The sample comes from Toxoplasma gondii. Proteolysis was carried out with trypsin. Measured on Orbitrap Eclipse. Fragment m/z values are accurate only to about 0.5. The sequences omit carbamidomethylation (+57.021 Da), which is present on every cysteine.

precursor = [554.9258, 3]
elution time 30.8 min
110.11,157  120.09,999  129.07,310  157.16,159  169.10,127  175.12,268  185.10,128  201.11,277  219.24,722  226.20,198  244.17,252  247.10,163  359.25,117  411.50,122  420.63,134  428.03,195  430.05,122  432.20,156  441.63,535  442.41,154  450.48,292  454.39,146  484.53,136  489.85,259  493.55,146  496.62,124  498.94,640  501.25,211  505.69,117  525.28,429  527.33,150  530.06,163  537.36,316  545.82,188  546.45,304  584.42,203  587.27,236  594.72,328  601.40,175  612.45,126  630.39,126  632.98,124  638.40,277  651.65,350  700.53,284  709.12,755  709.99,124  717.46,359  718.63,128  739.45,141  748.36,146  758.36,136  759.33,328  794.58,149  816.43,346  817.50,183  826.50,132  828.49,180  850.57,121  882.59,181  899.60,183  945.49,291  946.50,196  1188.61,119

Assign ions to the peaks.
175.12: y1+ | 501.25: y5+ | 759.33: y7+ | 816.43: y8+ | 945.49: y9+ | 537.36: y10++ | 1188.61: y11+ | 594.72: y11++ | 651.65: y12++ | 709.12: y13++ | 758.36: y14++ | 247.10: b2+ | 157.16: y1-H2O+ | 601.40: b11-H2O++ | 219.24: a2+ | 120.09: immonium F | 817.50: y8+ iso1 | 946.50: y9+ iso1

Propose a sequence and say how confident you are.
FVDIDKEGEEGGPDR, almost certain, 99%

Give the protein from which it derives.
Uncharacterized protein (TGME49_234270, S8GEH3), residues 302 to 316.

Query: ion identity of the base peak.
Ion immonium F is the peak at m/z 120.09: the immonium ion of phenylalanine.